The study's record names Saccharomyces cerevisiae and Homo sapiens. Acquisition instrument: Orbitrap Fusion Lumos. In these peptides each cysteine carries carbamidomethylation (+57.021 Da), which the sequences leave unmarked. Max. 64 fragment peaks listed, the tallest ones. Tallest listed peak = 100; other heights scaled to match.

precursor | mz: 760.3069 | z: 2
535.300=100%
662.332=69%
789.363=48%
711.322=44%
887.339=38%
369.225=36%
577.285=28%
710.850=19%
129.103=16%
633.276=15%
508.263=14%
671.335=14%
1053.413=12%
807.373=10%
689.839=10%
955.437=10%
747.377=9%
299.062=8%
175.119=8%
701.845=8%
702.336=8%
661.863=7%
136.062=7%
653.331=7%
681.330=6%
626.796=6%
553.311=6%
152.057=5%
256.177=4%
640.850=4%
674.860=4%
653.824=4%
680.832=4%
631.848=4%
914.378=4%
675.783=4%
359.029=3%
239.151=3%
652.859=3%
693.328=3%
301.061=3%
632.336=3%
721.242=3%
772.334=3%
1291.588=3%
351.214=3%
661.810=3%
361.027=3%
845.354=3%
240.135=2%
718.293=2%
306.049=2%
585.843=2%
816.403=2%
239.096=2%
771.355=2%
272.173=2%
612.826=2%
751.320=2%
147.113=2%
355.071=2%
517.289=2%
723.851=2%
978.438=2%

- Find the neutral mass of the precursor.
  M = (m/z − 1.00728) × 2 = 1518.599 Da.

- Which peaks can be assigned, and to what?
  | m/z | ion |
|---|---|
| 175.119 | y1 |
| 239.151 | b2-NH3 |
| 256.177 | b2 |
| 272.173 | y2 |
| 351.214 | y3-H2O |
| 369.225 | y3 |
| 508.263 | b4 |
| 535.300 | y5-H3PO4 |
| 577.285 | b5-H3PO4 |
| 633.276 | y5 |
| 711.322 | precursor-H3PO4^2 |
| 747.377 | y7-H3PO4 |
| 789.363 | b7-H3PO4 |
| 845.354 | y7 |
| 887.339 | b7 |
| 914.378 | y8-H3PO4 |
| 1053.413 | b9-H3PO4 |

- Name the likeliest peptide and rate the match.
  VRHDS[Phospho]PDPS[Phospho]PPR
Conf.: 99%
Lower-ranked matches: none

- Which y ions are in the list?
  y1, y2, y3, y5 and y7.

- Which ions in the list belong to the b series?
  b2, b4 and b7.

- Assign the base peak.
  mz=535.300; ion=y5-H3PO4; description=the last 5 residues (PSPPR), charge 1+ after loss of phosphoric acid

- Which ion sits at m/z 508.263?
  The annotation at m/z 508.263 is b4, which stands for the first 4 residues (VRHD), charge 1+.